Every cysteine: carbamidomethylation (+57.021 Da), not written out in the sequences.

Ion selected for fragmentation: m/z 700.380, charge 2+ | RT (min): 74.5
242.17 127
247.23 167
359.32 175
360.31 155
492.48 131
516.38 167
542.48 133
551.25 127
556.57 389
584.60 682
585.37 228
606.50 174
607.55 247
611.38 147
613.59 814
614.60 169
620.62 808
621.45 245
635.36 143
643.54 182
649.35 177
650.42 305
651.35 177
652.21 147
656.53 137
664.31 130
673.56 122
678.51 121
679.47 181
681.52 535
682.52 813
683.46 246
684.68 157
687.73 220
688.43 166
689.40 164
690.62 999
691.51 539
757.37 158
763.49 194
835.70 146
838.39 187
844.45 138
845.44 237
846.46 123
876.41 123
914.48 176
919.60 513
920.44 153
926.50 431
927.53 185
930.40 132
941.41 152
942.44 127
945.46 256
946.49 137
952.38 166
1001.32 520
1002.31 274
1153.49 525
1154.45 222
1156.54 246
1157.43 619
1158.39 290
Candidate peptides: {"STDAVYIGLHVPK": 0.90}
Modifications: none; Elemental formula: C64H102N16O19; Intensity explained: 9%; Cleavages seen: 5 of 12; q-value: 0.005; Observed mass: 1398.745 Da
Explained peaks:
mz,ion
650.42,y6
763.49,y7
926.50,y8
606.50,y11²⁺
1156.54,b11
927.53,y8 M+1

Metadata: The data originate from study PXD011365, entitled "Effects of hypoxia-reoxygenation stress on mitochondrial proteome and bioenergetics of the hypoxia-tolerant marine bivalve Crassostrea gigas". The sample originates from Magallana gigas. The sample: material: gill mitochondria; extract: phosphoprotein-enriched mitochondrial proteins. The protease used was trypsin. Fragmentation = CID. Fragments were measured at unit resolution, so match them within 0.5 m/z.